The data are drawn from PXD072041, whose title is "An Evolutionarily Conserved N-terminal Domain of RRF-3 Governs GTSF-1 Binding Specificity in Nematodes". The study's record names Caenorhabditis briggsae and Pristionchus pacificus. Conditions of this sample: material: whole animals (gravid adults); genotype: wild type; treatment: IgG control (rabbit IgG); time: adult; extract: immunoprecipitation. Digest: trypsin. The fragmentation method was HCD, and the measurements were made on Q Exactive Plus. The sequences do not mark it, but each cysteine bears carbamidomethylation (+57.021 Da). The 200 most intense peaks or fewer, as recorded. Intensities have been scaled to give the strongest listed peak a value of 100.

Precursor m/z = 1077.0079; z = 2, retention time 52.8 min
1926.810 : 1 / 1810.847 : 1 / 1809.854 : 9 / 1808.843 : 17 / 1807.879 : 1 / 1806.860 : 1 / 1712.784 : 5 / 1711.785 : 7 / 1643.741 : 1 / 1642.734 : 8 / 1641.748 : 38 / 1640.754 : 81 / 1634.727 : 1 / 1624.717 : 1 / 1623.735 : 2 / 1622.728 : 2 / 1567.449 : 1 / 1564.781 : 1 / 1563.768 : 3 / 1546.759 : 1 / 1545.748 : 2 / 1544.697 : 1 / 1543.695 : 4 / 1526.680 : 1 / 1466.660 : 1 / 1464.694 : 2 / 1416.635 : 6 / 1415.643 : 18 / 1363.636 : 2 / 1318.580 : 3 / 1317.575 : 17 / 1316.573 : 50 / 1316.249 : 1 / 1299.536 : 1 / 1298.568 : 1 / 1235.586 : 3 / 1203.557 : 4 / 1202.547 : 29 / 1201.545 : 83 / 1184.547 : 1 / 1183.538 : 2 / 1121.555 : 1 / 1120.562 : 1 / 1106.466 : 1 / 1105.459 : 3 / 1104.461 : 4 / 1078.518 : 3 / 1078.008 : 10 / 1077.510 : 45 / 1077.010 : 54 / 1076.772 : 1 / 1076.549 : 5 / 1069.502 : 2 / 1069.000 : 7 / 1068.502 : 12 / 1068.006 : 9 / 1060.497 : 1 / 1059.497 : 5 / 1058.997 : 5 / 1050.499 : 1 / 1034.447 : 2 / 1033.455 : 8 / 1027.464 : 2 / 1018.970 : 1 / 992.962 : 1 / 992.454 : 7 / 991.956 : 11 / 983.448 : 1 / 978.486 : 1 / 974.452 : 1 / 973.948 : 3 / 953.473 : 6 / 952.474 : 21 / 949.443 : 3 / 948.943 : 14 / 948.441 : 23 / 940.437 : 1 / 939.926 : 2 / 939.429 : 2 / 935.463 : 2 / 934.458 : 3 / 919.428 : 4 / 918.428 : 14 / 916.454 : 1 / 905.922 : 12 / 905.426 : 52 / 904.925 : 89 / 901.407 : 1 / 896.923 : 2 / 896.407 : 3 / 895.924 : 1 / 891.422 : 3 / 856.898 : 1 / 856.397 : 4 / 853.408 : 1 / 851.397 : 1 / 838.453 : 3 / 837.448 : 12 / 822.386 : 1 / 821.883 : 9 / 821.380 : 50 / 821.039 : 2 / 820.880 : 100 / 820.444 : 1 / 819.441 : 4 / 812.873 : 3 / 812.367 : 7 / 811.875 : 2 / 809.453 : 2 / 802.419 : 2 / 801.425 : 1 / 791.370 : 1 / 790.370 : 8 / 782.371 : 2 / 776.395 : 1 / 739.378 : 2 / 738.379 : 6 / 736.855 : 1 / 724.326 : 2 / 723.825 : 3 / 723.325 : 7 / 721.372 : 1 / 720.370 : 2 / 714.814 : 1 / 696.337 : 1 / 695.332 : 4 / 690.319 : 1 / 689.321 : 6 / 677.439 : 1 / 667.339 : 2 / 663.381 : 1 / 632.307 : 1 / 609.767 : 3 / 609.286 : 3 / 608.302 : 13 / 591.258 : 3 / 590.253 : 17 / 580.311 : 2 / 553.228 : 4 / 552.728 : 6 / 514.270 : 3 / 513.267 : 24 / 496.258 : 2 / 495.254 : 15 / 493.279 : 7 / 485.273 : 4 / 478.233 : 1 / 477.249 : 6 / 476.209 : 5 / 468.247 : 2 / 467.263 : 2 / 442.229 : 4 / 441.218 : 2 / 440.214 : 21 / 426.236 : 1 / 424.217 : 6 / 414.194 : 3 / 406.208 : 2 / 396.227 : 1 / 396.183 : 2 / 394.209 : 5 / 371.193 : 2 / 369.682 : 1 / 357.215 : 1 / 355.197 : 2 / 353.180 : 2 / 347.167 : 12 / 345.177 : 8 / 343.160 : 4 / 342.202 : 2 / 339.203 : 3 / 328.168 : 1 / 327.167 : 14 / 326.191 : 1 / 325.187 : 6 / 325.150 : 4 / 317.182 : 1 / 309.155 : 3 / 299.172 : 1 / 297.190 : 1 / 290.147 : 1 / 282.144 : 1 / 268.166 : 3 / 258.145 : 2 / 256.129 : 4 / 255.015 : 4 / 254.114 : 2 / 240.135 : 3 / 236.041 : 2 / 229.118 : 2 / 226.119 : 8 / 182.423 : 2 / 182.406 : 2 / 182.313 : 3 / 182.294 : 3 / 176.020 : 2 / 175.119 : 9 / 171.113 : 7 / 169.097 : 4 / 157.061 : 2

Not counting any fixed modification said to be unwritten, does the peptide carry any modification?
Nope.

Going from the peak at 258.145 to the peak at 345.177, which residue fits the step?
Subtraction gives 87.032, which matches the residue mass of serine (S) (87.032).

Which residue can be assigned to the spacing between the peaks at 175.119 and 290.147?
Taking the difference yields 115.028, in agreement with aspartate (D), residue mass 115.027.

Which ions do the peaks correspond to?
y1 +R at 175.12, y2 +D at 290.15, y3 +G at 347.17, y4 +E at 476.21, y5 +N at 590.25, y6 +V at 689.32, y7 +T at 790.37, y8 +Q at 918.43, y9 +D at 1033.46, y11 +PA at 1201.55, y12 +D at 1316.57, y13 +V at 1415.64, y14 +Q at 1543.70, y15 +P at 1640.75, y15++ at 820.88, y16 +A at 1711.79, y16++ at 856.40, y17 +P at 1808.84, y17++ at 904.93, y18++ +S at 948.44, y19++ +S at 991.96, b2 +VA at 171.11, b3 +S at 258.15, b4 +S at 345.18, b5 +P at 442.23, b6 +A at 513.27, b8 +PQ at 738.38, b9 +V at 837.45, b10 +D at 952.47, b12 +PA at 1120.56, b13 +D at 1235.59, b15 +QT at 1464.69, b16 +V at 1563.77, b18 +NE at 1806.86, y8-NH3 at 901.41, y11-H2O at 1183.54, y12-H2O at 1298.57, y12-NH3 at 1299.54, y14-NH3 at 1526.68, y15-H2O at 1622.73, y15-H2O++ at 811.88, y15-NH3++ at 812.37, y17-H2O++ at 895.92, y17-NH3++ at 896.41, y18-H2O++ at 939.43, y19-NH3++ at 983.45, y20-NH3++ at 1018.97, b3-H2O at 240.14, b4-H2O at 327.17, b5-H2O at 424.22, b6-H2O at 495.25, b8-H2O at 720.37, b9-H2O at 819.44, b10-H2O at 934.46, b16-H2O at 1545.75, a4 at 317.18, a6 at 485.27, a9 at 809.45, precursor-H2O++ at 1068.01, precursor++ at 1077.01, int(PA) at 169.10, int(PQ) at 226.12, int(SPA) at 256.13, int(PQV) at 325.19, int(QVD) at 343.16, int(SPAP) at 353.18, int(PAPQ) at 394.21, int(APQV) at 396.23, int(PQVD) at 440.21, int(PAPQV) at 493.28, int(PAPQVD) at 608.30, int(PQV) M+1 at 326.19, b4-H2O M+1 at 328.17, int(PQVD) M+1 at 441.22, b6-H2O M+1 at 496.26, b6 M+1 at 514.27, y5 M+1 at 591.26, y6 M+1 at 690.32, b8-H2O M+1 at 721.37, b8 M+1 at 739.38, y7 M+1 at 791.37, y15-NH3++ M+1 at 812.87, b9-H2O M+1 at 820.44, y15++ M+1 at 821.38, y15++ M+2 at 821.88, y15++ M+3 at 822.39, b9 M+1 at 838.45, y16++ M+1 at 856.90, y17++ M+1 at 905.43, y17++ M+2 at 905.92, y8 M+1 at 919.43, b10-H2O M+1 at 935.46, y18-H2O++ M+1 at 939.93, y18++ M+1 at 948.94, y18++ M+2 at 949.44, b10 M+1 at 953.47, y19++ M+1 at 992.45, y19++ M+2 at 992.96, precursor-H2O++ M+1 at 1068.50, precursor-H2O++ M+2 at 1069.00, precursor-H2O++ M+3 at 1069.50, precursor++ M+1 at 1077.51, precursor++ M+2 at 1078.01, precursor++ M+3 at 1078.52, y11-H2O M+1 at 1184.55, y11 M+1 at 1202.55, y11 M+2 at 1203.56, y12 M+1 at 1317.58, y12 M+2 at 1318.58, y13 M+1 at 1416.64, y14 M+1 at 1544.70, b16-H2O M+1 at 1546.76, b16 M+1 at 1564.78, y15-H2O M+1 at 1623.74, y15 M+1 at 1641.75, y16 M+1 at 1712.78, b18 M+1 at 1807.88, y17 M+1 at 1809.85, y17 M+2 at 1810.85

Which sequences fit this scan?
1. VASSPAPQVDPADQTVNEGDR, probability 0.99

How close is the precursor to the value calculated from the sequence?
Calculated m/z: 1077.0089; error: -0.9 ppm.